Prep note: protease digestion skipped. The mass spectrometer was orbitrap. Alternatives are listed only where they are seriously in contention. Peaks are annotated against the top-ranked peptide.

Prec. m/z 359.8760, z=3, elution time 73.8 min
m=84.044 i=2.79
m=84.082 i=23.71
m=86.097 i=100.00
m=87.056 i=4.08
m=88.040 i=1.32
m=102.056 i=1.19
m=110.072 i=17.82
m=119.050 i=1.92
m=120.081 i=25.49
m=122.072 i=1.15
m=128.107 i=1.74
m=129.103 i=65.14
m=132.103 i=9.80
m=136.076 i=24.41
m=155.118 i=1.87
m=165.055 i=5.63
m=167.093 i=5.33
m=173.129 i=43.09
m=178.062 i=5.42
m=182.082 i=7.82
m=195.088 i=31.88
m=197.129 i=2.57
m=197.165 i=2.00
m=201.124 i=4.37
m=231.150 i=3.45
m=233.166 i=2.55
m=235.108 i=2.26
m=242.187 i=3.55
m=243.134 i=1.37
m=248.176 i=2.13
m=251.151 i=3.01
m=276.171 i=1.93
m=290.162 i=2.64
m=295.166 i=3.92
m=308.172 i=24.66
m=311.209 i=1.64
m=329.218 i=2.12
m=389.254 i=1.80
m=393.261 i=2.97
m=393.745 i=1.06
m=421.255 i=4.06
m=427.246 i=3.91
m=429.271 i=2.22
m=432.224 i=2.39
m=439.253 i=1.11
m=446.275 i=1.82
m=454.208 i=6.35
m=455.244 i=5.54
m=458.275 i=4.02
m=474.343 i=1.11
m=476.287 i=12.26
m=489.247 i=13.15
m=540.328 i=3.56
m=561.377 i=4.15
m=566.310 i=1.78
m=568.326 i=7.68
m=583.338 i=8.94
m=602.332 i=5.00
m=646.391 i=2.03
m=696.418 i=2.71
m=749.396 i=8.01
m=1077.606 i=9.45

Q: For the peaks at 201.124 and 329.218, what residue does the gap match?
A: gap=128.094; residue=lysine (K); residue mass=128.095

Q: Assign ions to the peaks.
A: 84.08 (Imm-K-NH3), 86.10 (Imm-L/I), 110.07 (Imm-H), 120.08 (Imm-F), 136.08 (Imm-Y), 167.09 (internal-GH-CO), 173.13 (a2), 182.08 (y1), 195.09 (internal-GH), 201.12 (b2), 242.19 (internal-LK), 248.18 (internal-KF-CO), 251.15 (internal-HL), 276.17 (internal-KF), 295.17 (y2), 308.17 (internal-LGH), 311.21 (b3-H2O), 329.22 (b3), 389.25 (internal-LKF), 421.26 (internal-LGHL), 432.22 (y3), 439.25 (y7²⁺), 446.28 (internal-KFLG), 455.24 (internal-FLGH), 458.28 (b4-H2O), 476.29 (b4), 489.25 (y4), 602.33 (y5), 646.39 (b6), 749.40 (y6), 1077.61 (prec)

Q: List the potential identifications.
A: SLKFLGHLY, confident

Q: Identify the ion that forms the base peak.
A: The ion Imm-L/I accounts for m/z 86.097: the immonium ion of leucine or isoleucine.